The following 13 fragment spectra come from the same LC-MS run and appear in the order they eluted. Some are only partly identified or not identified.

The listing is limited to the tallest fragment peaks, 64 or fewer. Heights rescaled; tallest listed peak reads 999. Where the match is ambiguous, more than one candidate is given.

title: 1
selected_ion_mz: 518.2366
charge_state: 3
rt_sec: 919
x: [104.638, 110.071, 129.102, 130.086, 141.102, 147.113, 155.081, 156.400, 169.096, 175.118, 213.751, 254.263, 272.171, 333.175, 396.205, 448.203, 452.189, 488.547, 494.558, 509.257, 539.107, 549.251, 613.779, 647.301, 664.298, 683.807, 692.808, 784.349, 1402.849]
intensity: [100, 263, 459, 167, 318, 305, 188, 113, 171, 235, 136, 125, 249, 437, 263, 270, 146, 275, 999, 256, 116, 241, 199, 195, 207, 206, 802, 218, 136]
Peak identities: 147.113 y1, 333.175 y3, 448.203 y4, 647.301 y6, 784.349 y7, 549.251 y10^2, 613.779 y11^2, 664.298 y12^2, 692.808 y13^2, 494.558 y14^3, 169.096 b2, 129.102 y1-18, 130.086 y1-17, 683.807 y13-18^2, 141.102 a2, 155.081 int(PG), 452.189 int(HQAN(+0.98)), 110.071 immonium H
Shortlist:
* APGTEGQQHQAN(+0.98)GEK [99%]

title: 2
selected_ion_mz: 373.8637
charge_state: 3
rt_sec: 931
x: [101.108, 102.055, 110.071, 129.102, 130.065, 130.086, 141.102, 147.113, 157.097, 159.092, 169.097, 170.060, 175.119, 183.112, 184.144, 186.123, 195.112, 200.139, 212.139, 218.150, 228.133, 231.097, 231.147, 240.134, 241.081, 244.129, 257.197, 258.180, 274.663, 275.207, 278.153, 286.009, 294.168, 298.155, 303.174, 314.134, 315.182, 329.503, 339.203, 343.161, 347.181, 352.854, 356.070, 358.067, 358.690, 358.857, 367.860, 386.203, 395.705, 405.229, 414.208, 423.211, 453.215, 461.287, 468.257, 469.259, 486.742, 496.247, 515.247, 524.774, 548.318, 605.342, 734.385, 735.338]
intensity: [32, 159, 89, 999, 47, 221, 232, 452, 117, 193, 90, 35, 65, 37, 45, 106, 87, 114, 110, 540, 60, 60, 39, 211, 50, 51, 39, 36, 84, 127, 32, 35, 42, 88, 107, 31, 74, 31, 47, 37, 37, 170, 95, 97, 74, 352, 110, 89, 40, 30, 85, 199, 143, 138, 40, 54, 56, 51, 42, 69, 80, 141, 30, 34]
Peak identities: 147.113 y1, 275.207 y2, 461.287 y3, 231.147 y3^2, 548.318 y4, 274.663 y4^2, 605.342 y5, 303.174 y5^2, 734.385 y6, 524.774 y8^2, 200.139 b2, 386.203 b3, 515.247 b4, 129.102 y1-18, 130.086 y1-17, 257.197 y2-18, 258.180 y2-17, 294.168 y5-18^2, 358.690 y6-18^2, 183.112 b2-17, 367.860 precursor-18^3, 101.108 immonium K, 102.055 immonium E, 159.092 immonium W
Shortlist:
* AKE(+57.02)EGSWKK [65%]

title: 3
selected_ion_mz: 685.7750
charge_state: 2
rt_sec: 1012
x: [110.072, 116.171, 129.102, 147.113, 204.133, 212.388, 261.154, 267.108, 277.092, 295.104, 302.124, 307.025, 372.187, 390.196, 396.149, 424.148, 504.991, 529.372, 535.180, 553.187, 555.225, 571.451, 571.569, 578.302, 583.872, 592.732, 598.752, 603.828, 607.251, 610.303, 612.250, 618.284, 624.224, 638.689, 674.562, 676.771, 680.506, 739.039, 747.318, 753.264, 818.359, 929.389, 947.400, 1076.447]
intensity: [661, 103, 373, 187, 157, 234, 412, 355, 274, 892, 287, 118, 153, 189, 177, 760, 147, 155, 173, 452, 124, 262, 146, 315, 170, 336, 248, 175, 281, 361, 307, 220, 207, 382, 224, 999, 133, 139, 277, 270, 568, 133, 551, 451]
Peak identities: 147.113 y1, 204.133 y2, 261.154 y3, 390.196 y4, 618.284 y6, 747.318 y7, 818.359 y8, 947.400 y9, 1076.447 y10, 607.251 y11^2, 295.104 b2, 424.148 b3, 553.187 b4, 624.224 b5, 753.264 b6, 129.102 y1-18, 372.187 y4-18, 929.389 y9-18, 598.752 y11-17^2, 277.092 b2-18, 535.180 b4-18, 267.108 a2, 396.149 a3, 676.771 precursor-18^2, 110.072 immonium H
Shortlist:
* (+27.99)-EHEEAENNEGGK [90%]

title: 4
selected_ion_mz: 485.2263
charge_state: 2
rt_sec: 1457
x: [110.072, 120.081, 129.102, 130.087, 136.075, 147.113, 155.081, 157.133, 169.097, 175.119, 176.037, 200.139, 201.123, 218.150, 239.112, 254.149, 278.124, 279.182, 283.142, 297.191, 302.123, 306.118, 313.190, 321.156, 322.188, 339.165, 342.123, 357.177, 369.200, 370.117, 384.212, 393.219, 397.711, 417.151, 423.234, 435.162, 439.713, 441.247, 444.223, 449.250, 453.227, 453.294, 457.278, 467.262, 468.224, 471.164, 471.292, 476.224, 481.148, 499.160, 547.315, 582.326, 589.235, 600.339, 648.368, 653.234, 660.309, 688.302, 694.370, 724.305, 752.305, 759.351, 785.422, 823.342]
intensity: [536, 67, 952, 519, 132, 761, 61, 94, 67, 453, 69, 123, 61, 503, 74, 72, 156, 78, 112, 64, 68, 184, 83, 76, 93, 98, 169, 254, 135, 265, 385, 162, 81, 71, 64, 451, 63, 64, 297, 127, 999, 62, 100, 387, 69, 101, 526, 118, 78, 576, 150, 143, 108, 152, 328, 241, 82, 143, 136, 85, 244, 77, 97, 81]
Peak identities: 147.113 y1, 218.150 y2, 471.292 y5, 600.339 y6, 369.200 y7^2, 397.711 y8^2, 176.037 b1, 370.117 b3, 499.160 b4, 653.234 b6, 752.305 b7, 823.342 b8, 129.102 y1-18, 130.087 y1-17, 200.139 y2-18, 201.123 y2-17, 582.326 y6-18, 306.118 b3-64, 435.162 b4-64, 481.148 b4-18, 589.235 b6-64, 688.302 b7-64, 342.123 a3, 471.164 a4, 724.305 a7, 453.227 precursor-64^2, 476.224 precursor-18^2, 254.149 int(PGV), 110.072 immonium H
Shortlist:
* (+27.99)-M(+15.99)GHEPGVAK [90%]

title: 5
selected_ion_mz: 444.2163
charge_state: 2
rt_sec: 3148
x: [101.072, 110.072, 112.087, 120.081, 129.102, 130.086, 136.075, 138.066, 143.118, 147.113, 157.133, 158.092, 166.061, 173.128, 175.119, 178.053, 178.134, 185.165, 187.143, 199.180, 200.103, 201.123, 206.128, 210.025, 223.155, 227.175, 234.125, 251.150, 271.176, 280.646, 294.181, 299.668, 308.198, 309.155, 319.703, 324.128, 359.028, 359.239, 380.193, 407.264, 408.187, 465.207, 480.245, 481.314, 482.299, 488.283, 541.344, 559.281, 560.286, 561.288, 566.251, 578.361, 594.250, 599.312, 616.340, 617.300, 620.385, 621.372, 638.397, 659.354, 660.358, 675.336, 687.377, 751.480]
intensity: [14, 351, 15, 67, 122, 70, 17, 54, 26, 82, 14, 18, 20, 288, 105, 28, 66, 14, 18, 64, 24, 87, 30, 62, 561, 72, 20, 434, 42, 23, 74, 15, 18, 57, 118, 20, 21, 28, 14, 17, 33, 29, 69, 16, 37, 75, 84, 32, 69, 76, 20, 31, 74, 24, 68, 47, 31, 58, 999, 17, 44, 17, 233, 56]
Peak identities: 147.113 y1, 294.181 y2, 480.245 y4, 617.300 y5, 309.155 y5^2, 408.187 b3, 465.207 b4, 594.250 b5, 129.102 y1-18, 130.086 y1-17, 380.193 a3, 566.251 a5, 110.072 immonium H, 120.081 immonium F
Shortlist:
* (+27.99)-ELHGEFK [45%]

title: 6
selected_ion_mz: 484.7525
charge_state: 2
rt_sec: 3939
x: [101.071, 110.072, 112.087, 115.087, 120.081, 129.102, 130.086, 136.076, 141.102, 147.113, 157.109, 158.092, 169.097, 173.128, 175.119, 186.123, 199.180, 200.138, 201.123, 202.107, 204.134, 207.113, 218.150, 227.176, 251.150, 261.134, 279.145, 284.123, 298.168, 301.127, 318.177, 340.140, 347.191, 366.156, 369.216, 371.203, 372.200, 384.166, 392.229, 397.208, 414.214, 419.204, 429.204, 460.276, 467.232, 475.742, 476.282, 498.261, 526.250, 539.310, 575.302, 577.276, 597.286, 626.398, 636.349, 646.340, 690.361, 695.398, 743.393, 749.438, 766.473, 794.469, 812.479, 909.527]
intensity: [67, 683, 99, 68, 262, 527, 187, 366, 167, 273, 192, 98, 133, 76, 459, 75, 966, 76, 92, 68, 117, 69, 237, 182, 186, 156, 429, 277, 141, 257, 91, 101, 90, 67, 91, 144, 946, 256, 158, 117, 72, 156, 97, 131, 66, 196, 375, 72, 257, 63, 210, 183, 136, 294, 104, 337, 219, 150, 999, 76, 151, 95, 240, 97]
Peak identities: 147.113 y1, 204.134 y2, 318.177 y3, 577.276 y5, 690.361 y6, 414.214 y7^2, 279.145 b2, 392.229 b3, 129.102 y1-18, 130.086 y1-17, 186.123 y2-18, 261.134 b2-18, 251.150 a2, 101.071 immonium Q, 110.072 immonium H
Shortlist:
* (+27.99)-IHLMQNGK [90%]

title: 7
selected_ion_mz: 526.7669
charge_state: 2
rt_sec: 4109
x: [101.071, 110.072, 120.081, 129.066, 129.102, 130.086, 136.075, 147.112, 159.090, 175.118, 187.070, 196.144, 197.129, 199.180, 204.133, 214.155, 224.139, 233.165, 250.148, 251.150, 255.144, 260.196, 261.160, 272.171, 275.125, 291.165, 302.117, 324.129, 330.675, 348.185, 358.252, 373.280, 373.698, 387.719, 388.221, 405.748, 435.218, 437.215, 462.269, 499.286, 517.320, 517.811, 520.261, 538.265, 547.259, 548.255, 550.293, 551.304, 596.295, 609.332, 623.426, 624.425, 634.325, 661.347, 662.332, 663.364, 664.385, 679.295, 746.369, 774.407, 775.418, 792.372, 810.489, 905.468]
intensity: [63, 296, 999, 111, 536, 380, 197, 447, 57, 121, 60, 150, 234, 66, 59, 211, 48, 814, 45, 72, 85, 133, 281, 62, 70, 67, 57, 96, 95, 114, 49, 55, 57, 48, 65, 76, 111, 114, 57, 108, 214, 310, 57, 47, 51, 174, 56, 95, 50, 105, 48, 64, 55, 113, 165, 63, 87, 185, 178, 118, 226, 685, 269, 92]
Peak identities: 147.112 y1, 204.133 y2, 291.165 y3, 348.185 y4, 435.218 y5, 792.372 y8, 261.160 b2, 129.102 y1-18, 130.086 y1-17, 233.165 a2, 120.081 immonium F
Shortlist:
* FLLS(+27.99)ESGSGK [85%]

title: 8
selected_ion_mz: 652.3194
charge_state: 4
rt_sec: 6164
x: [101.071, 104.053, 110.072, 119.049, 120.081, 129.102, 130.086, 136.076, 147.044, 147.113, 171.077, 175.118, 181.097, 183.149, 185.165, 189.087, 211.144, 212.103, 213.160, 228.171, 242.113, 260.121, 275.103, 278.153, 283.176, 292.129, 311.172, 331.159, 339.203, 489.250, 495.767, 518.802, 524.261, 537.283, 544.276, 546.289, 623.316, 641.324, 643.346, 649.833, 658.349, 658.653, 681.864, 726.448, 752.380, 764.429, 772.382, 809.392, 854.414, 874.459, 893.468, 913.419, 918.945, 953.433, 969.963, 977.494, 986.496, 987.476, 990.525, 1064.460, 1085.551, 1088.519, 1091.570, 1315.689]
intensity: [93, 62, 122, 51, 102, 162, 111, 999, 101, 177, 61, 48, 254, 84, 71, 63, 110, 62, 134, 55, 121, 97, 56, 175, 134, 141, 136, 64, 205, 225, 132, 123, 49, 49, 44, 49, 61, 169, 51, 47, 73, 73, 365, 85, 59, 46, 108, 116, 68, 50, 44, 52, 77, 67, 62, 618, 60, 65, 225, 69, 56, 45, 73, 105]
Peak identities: 147.113 y1, 278.153 y2, 518.802 y8^2, 681.864 y11^2, 854.414 y14^2, 918.945 y15^2, 987.476 y16^2, 658.653 y16^3, 772.382 y19^3, 292.129 b2, 129.102 y1-18, 130.086 y1-17, 275.103 b2-17, 101.071 immonium Q, 104.053 immonium M, 110.072 immonium H, 136.076 immonium Y
Shortlist:
* YQLS(+27.99)IHETEDPNDNRYLLVMK [35%]

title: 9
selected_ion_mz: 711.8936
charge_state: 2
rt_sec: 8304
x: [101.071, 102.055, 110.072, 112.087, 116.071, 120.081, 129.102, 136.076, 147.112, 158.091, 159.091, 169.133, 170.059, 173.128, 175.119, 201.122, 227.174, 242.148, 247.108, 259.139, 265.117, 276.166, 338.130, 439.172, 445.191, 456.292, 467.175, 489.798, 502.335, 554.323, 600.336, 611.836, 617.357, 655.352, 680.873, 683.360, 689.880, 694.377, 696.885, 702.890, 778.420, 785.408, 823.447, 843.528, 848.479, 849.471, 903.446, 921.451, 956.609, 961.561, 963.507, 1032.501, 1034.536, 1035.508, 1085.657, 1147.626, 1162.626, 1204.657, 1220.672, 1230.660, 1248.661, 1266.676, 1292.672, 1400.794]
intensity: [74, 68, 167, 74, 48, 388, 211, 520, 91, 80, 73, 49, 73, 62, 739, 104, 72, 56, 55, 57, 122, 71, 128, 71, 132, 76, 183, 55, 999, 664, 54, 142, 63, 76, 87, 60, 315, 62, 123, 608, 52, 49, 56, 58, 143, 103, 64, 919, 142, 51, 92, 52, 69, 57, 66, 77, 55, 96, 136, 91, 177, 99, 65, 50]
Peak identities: 175.119 y1, 276.166 y2, 502.335 y4, 617.357 y5, 843.528 y7, 956.609 y8, 1085.657 y9, 611.836 y10^2, 655.352 y11^2, 201.122 b2, 338.130 b3, 467.175 b4, 921.451 b8, 1034.536 b9, 1147.626 b10, 1248.661 b11, 158.091 y1-17, 259.139 y2-17, 600.336 y5-17, 1204.657 y10-18, 1292.672 y11-17, 903.446 b8-18, 1230.660 b11-18, 173.128 a2, 1220.672 a11, 702.890 precursor-18^2, 227.174 int(IL), 102.055 immonium E, 112.087 immonium R-17
Shortlist:
* LSDEILIDILTR with a sodium ion in place of a proton (+21.982 Da) (unlocalised) [90%]

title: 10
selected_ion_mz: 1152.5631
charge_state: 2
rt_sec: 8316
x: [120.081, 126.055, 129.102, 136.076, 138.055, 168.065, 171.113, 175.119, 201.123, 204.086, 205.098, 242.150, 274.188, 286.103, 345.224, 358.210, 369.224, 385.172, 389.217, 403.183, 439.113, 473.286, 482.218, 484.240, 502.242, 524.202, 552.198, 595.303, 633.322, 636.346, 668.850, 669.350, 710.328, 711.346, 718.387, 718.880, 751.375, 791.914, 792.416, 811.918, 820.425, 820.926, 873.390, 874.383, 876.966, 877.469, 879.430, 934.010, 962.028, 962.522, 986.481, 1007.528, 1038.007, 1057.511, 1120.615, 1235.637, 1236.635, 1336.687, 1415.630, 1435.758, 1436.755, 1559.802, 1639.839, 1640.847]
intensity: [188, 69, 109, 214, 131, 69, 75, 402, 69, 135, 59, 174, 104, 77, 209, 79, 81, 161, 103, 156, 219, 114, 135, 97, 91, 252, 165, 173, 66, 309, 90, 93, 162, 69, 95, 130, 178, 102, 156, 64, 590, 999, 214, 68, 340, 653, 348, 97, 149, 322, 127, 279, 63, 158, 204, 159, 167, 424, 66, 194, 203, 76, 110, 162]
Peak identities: 175.119 y1, 274.188 y2, 345.224 y3, 473.286 y4, 636.346 y5, 751.375 y6, 879.430 y7, 1007.528 y8, 1120.615 y9, 1235.637 y10, 1336.687 y11, 668.850 y11^2, 1435.758 y12, 718.387 y12^2, 791.914 y13^2, 1639.839 y14, 820.425 y14^2, 876.966 y15^2, 962.028 y17^2, 439.113 b4, 552.198 b5, 811.918 y14-17^2, 524.202 a5, 171.113 int(GL), 201.123 int(VT), 205.098 int(GF), 120.081 immonium F, 136.076 immonium Y, 669.350 y11^2 iso1, 792.416 y13^2 iso1, 820.926 y14^2 iso1, 877.469 y15^2 iso1, 962.522 y17^2 iso1, 1236.635 y10 iso1, 1436.755 y12 iso1, 1640.847 y14 iso1
Shortlist:
* TEC(+47.98)GLLGFVTDLKQDYQAVR [85%]

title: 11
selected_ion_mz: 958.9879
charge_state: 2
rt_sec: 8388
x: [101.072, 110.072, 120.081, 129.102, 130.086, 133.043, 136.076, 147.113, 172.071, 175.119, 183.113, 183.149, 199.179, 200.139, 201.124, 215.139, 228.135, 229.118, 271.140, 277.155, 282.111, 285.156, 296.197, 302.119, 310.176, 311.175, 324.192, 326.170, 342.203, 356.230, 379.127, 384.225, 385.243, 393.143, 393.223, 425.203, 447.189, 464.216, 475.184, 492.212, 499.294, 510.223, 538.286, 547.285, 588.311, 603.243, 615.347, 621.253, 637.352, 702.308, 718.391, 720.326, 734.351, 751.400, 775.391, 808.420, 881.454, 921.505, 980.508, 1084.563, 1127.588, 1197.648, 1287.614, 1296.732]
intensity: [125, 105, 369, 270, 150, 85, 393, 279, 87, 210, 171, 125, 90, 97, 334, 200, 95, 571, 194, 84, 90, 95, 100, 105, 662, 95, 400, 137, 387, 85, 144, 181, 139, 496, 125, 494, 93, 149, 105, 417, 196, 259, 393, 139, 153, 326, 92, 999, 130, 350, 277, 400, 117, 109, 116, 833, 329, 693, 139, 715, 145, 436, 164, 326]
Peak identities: 147.113 y1, 310.176 y2, 425.203 y3, 538.286 y4, 637.352 y5, 751.400 y6, 808.420 y7, 921.505 y8, 1084.563 y9, 1197.648 y10, 1296.732 y11, 229.118 b2, 342.203 b3, 621.253 b5, 720.326 b6, 129.102 y1-18, 130.086 y1-17, 324.192 b3-18, 475.184 b4-18, 603.243 b5-18, 702.308 b6-18, 201.124 a2, 172.071 int(GN), 200.139 int(QV-28), 228.135 int(QV), 271.140 int(GNV), 277.155 int(LY), 285.156 int(LGN), 379.127 int(C(+47.98)QV), 384.225 int(LGNV), 393.143 int(IC(+47.98)Q), 492.212 int(VIC(+47.98)Q), 101.072 immonium Q, 136.076 immonium Y
Shortlist:
* EVIC(+47.98)QVLYLGNVIDYK [90%]

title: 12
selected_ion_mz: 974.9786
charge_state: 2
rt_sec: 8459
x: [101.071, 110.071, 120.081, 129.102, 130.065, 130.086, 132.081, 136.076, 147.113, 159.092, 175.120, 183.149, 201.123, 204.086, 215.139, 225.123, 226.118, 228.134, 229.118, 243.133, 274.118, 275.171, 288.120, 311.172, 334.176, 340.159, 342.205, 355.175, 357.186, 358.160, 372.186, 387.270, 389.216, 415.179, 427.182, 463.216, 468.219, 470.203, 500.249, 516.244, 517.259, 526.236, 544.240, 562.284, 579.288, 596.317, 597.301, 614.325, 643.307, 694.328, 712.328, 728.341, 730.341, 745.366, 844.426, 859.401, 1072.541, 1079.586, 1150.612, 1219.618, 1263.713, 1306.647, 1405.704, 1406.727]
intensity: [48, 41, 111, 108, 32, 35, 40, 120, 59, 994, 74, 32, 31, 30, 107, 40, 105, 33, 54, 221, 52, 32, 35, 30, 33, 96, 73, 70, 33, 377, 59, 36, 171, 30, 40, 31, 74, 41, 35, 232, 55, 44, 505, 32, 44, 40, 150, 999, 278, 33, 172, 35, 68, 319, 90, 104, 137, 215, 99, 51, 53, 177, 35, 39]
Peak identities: 147.113 y1, 275.171 y2, 389.216 y3, 614.325 y5, 745.366 y6, 844.426 y7, 1072.541 y9, 1219.618 y10, 1306.647 y11, 1405.704 y12, 243.133 b2, 358.160 b3, 544.240 b4, 643.307 b5, 730.341 b6, 129.102 y1-18, 130.086 y1-17, 372.186 y3-17, 500.249 y4-17, 597.301 y5-17, 728.341 y6-17, 225.123 b2-18, 712.328 b6-18, 859.401 b7-18, 215.139 a2, 516.244 a4, 201.123 int(ID-28), 226.118 int(PQ), 229.118 int(ID), 334.176 int(VSF), 340.159 int(PQN), 463.216 int(SFVE), 468.219 int(PQNQ), 101.071 immonium Q, 120.081 immonium F, 159.092 immonium W
Shortlist:
* (+27.99)-TIDWVSFVEVMPQNQK [90%]

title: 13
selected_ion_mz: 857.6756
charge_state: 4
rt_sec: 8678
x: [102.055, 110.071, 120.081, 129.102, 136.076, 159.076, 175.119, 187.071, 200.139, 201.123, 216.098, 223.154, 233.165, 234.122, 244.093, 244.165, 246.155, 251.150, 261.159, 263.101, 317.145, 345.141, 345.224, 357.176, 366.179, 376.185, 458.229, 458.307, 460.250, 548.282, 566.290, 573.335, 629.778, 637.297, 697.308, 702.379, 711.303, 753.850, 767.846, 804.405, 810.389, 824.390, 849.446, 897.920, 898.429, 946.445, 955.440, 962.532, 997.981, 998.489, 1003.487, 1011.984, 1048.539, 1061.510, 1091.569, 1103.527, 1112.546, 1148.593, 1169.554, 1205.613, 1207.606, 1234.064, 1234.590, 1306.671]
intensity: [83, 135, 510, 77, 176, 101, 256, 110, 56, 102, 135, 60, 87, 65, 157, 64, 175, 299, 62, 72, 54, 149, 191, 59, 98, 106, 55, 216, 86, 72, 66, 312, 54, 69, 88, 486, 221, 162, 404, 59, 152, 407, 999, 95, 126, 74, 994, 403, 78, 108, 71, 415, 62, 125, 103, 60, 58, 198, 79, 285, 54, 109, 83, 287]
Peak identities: 175.119 y1, 246.155 y2, 345.224 y3, 458.307 y4, 573.335 y5, 702.379 y6, 849.446 y7, 962.532 y8, 1091.569 y9, 1148.593 y10, 1205.613 y11, 1306.671 y12, 251.150 b2, 366.179 b3, 566.290 b5, 629.778 b11^2, 711.303 b12^2, 767.846 b13^2, 824.390 b14^2, 897.920 b15^2, 955.440 b16^2, 637.297 b16^3, 1011.984 b17^2, 1061.510 b18^2, 548.282 b5-18, 946.445 b16-18^2, 223.154 a2, 159.076 int(TG), 187.071 int(EG), 201.123 int(SI), 216.098 int(TGG), 233.165 int(IF-28), 244.093 int(GGE), 261.159 int(IF), 263.101 int(FD), 345.141 int(TGGE), 357.176 int(GGEL), 376.185 int(IFD), 102.055 immonium E, 110.071 immonium H, 120.081 immonium F, 136.076 immonium Y, 898.429 b15^2 iso1
Shortlist:
* LHDSISEEGH(+15.99)HYLIFDLVTGGELFEDIVAR [35%]
* LHDSISEEGHH(+15.99)YLIFDLVTGGELFEDIVAR [35%]

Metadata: Sampled organism(s): Mus musculus. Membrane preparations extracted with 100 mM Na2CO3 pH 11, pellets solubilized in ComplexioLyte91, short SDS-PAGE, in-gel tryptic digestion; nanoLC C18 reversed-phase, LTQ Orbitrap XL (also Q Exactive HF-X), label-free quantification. Digestion protease: trypsin.